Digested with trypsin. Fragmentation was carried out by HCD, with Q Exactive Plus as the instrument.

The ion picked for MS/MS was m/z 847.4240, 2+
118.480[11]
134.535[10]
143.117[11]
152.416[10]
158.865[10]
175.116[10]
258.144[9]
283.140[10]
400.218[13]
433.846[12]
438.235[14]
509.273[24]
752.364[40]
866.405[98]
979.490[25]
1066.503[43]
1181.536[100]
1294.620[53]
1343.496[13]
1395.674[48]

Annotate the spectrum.
438.235 y3
509.273 y4
752.364 y7
866.405 y8
979.490 y9
1066.503 y10
1181.536 y11
1294.620 y12
1395.674 y13
400.218 b4
258.144 y2-NH3
143.117 a2

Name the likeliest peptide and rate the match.
1. VAQTLDSINGGEAYQK, 99%

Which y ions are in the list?
y3, y4, y7, y8, y9, y10, y11, y12 and y13.

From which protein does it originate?
Glutamate--cysteine ligase (gshA, Q8X900, Escherichia coli), residues 416 to 431.

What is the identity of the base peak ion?
What appears at m/z 1181.536 is y11, namely the last 11 residues (DSINGGEAYQK), charge 1+.

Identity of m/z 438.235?
The peak at m/z 438.235 comes from y3, that is, the last 3 residues (YQK), charge 1+.